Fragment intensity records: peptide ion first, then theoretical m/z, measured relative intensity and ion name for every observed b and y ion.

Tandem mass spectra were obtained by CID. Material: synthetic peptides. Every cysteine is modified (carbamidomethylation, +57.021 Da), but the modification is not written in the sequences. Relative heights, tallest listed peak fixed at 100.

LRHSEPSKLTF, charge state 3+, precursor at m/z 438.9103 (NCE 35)
166.086:10 (y1);204.129:3 (b3^2+);
247.645:10 (b4^2+);267.134:5 (y2);
270.192:4 (b2);298.176:24 (y5^2+);
312.167:100 (b5^2+);346.703:94 (y6^2+);
360.693:4 (b6^2+);404.209:2 (b7^2+);
407.251:18 (b3);411.224:3 (y7^2+);
468.257:4 (b8^2+);494.283:7 (b4);
508.313:2 (y4);523.269:2 (y9^2+);
524.799:7 (b9^2+);575.322:17 (b10^2+);
595.345:8 (y5);623.326:44 (b5);
692.398:65 (y6)

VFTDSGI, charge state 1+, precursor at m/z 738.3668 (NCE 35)
247.144:10 (b2);276.155:9 (y3);
348.192:10 (b3);391.182:19 (y4);
463.219:41 (b4);492.230:79 (y5);
550.251:68 (b5);607.272:100 (b6);
639.298:8 (y6)

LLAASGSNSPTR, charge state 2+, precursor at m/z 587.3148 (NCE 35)
227.175:31 (b2);276.167:1 (y2);
298.213:26 (b3);369.250:18 (b4);
373.219:23 (y3);403.194:5 (y8^2+);
438.712:11 (y9^2+);456.282:22 (b5);
460.251:21 (y4);474.231:43 (y10^2+);
513.303:8 (b6);530.773:12 (y11^2+);
574.294:15 (y5);600.335:2 (b7);
661.326:22 (y6);714.378:8 (b8);
718.348:74 (y7);801.410:14 (b9);
805.380:92 (y8);876.417:50 (y9);
947.454:100 (y10);999.511:3 (b11);
1060.538:1 (y11)

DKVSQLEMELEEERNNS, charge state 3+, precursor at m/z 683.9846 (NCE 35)
244.129:7 (b2);334.136:4 (y3);
343.198:9 (b3);400.711:2 (b7^2+);
430.230:9 (b4);466.231:4 (b8^2+);
490.237:16 (y4);495.728:7 (y8^2+);
530.753:13 (b9^2+);558.288:11 (b5);
560.249:4 (y9^2+);587.295:36 (b10^2+);
619.279:22 (y5);625.770:9 (y10^2+);
651.816:58 (b11^2+);671.372:16 (b6);
716.337:29 (b12^2+);746.833:9 (y12^2+);
748.322:24 (y6);780.859:18 (b13^2+);
800.415:22 (b7);810.862:9 (y13^2+);
854.378:9 (y14^2+);858.909:100 (b14^2+);
877.365:18 (y7);903.912:13 (y15^2+);
915.931:64 (b15^2+);931.455:9 (b8);
972.952:18 (b16^2+);990.449:7 (y8);
1060.498:22 (b9);1173.582:7 (b10);
1302.625:4 (b11)

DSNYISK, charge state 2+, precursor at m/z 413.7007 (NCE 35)
147.113:18 (y1);203.066:36 (b2);
234.145:66 (y2);312.671:4 (y5^2+);
317.109:6 (b3);347.229:34 (y3);
356.187:22 (y6^2+);480.173:20 (b4);
510.292:38 (y4);593.257:26 (b5);
624.335:100 (y5);680.289:12 (b6);
711.367:4 (y6)

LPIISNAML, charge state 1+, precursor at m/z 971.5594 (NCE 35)
324.228:18 (b3);437.312:20 (b4);
448.222:2 (y4);524.344:10 (b5);
535.254:4 (y5);638.387:17 (b6);
648.339:15 (y6);709.424:82 (b7);
761.423:3 (y7);840.465:100 (b8);
858.475:12 (y8)

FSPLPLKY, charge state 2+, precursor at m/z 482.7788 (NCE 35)
182.081:76 (y1);235.108:9 (b2);
310.176:20 (y2);365.729:45 (y6^2+);
392.242:37 (b7^2+);409.245:2 (y7^2+);
423.260:16 (y3);445.245:3 (b4);
520.313:8 (y4);542.297:12 (b5);
655.381:60 (b6);730.450:17 (y6);
783.476:100 (b7)

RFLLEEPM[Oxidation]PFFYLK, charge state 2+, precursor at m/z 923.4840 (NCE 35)
260.197:3 (y2);304.177:3 (b2);
417.261:4 (b3);423.260:21 (y3);
443.245:1 (b7^2+);516.763:4 (b8^2+);
529.773:3 (y8^2+);530.345:11 (b4);
565.289:2 (b9^2+);570.329:22 (y4);
594.294:3 (y9^2+);638.823:19 (b10^2+);
658.815:3 (y10^2+);659.388:64 (b5);
712.358:27 (b11^2+);715.357:3 (y11^2+);
717.397:5 (y5);771.899:7 (y12^2+);
788.430:100 (b6);793.889:15 (b12^2+);
814.450:37 (y6);850.431:25 (b13^2+);
885.483:7 (b7);1032.518:47 (b8);
1058.538:45 (y8);1187.581:20 (y9);
1276.639:29 (b10);1316.623:5 (y10);
1423.708:35 (b11);1429.707:2 (y11);
1586.771:18 (b12);1689.860:3 (y13);
1699.855:23 (b13)

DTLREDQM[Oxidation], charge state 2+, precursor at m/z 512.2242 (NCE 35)
166.053:20 (y1);217.082:14 (b2);
243.637:2 (b4^2+);294.112:14 (y2);
330.166:3 (b3);404.187:17 (y6^2+);
409.139:10 (y3);429.701:6 (b7^2+);
454.711:9 (y7^2+);486.267:37 (b4);
538.181:13 (y4);615.310:17 (b5);
694.282:36 (y5);730.337:45 (b6);
807.367:33 (y6);858.395:100 (b7)

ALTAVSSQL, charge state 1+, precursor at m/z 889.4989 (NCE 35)
286.176:1 (b3);347.193:1 (y3);
357.213:5 (b4);434.225:5 (y4);
456.282:24 (b5);533.293:8 (y5);
543.314:14 (b6);604.330:8 (y6);
630.346:10 (b7);705.378:15 (y7);
758.404:100 (b8)

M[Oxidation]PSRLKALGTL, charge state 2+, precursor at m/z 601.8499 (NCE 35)
233.150:11 (y2);245.095:7 (b2);
290.171:7 (y3);332.127:4 (b3);
358.239:4 (y7^2+);365.207:4 (b6^2+);
400.726:11 (b7^2+);403.255:20 (y4);
436.290:5 (y8^2+);457.268:69 (b8^2+);
474.292:15 (y5);479.806:15 (y9^2+);
485.779:29 (b9^2+);488.229:31 (b4);
528.332:11 (y10^2+);536.303:100 (b10^2+);
715.471:7 (y7);729.408:49 (b6);
800.445:42 (b7);871.572:5 (y8);
913.529:33 (b8);958.604:11 (y9);
970.550:13 (b9);1055.657:16 (y10);
1071.598:4 (b10)